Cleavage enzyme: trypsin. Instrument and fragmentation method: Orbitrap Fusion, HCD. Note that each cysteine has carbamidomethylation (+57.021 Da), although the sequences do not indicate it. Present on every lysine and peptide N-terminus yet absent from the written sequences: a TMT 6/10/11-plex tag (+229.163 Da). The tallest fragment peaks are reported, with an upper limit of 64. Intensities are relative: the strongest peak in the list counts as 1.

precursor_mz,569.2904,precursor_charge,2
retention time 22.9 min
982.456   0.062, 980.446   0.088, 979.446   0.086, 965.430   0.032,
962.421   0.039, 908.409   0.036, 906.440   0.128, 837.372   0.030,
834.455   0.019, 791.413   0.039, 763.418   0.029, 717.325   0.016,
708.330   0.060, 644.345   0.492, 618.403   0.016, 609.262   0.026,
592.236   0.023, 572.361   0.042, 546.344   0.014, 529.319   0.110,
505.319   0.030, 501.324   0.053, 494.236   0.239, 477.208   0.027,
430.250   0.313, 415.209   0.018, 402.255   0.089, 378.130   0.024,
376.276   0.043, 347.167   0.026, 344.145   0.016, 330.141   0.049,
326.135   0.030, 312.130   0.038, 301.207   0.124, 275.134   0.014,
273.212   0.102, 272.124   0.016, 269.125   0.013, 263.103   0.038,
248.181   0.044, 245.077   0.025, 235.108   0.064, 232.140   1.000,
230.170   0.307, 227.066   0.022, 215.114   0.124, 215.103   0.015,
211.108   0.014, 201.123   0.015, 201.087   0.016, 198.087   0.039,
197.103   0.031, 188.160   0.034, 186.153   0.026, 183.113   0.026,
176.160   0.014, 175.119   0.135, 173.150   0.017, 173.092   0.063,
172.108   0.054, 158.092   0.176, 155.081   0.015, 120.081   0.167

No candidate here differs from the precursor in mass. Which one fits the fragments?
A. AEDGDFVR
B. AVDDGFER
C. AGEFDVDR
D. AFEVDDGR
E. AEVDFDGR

E, that is, AEVDFDGR. Per candidate, the matched b and y ions number 6 for A, 3 for B, 3 for C, 7 for D and 13 for E.

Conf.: 0.99
Peak identities:
  232.140 y2
  644.345 b4
  430.250 b2
  230.170 intact tag
  494.236 y4
  158.092 y1-NH3
  120.081 F immonium
  175.119 y1
  906.440 b6
  215.114 y2-NH3
  301.207 b1
  529.319 b3
  273.212 a1
  402.255 a2
  235.108 internal DF-CO
  708.330 y6
  501.324 a3
  330.141 y3-NH3
  791.413 b5
  263.103 internal DF
  837.372 y7
  326.135 internal EVD-H2O
  763.418 a5
  477.208 y4-NH3
  347.167 y3
  609.262 y5
  378.130 internal DFD
  592.236 y5-NH3
  344.145 internal EVD
  215.103 internal VD